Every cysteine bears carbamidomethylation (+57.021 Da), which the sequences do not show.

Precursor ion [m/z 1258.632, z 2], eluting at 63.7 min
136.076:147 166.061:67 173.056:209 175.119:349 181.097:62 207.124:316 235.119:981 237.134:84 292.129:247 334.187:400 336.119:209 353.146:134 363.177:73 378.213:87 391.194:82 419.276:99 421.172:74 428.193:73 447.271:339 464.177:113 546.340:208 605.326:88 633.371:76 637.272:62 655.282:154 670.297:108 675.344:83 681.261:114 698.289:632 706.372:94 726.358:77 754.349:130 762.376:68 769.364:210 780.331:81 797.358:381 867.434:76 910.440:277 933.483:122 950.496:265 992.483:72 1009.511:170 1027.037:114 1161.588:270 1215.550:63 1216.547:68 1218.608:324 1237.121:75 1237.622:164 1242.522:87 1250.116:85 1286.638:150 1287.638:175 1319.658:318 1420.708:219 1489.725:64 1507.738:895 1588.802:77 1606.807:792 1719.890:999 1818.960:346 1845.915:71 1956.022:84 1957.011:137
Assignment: [+43.0058]-EYQPHVIVSTTGPNPFTTLTDR
Est. probability: 0.90
Other possibilities: none found
Molecular formula: C111H170N30O37
Theoretical neutral mass: 2515.2343 Da
Source protein: Alpha-adducin (ADD1, P35611)
Location: 549-570
Order not fixed by the main ion series: P13-N14, P15-F16, T18-L19, T20-D21
Fragment assignments:
136.076	Imm-Y
173.056	b1
175.119	y1
207.124	int(PH-CO)
235.119	int(PH)
237.134	int(HV)
292.129	int(YQ)
334.187	int(PHV)
336.119	b2
363.177	int(QPH)
391.194	y3
447.271	int(PHVI)
464.177	b3
546.340	int(PHVIV)
605.326	y5
633.371	int(PHVIVS)
670.297	a5
681.261	b5-NH3
698.289	b5
706.372	y6
769.364	a6
780.331	b6-NH3
797.358	b6
910.440	b7
950.496	y8
992.483	b8-NH3
1009.511	b8
1027.037	y19 2+
1161.588	y10
1218.608	y11
1250.116	p-NH3 2+
1319.658	y12
1420.708	y13
1489.725	y14-H2O
1507.738	y14
1588.802	y15-H2O
1606.807	y15
1719.890	y16
1818.960	y17
1956.022	y18
1957.011	y18 isotope

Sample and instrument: The sample was prepared from Homo sapiens. Cleaved with trypsin. The peptide ions were fragmented by HCD.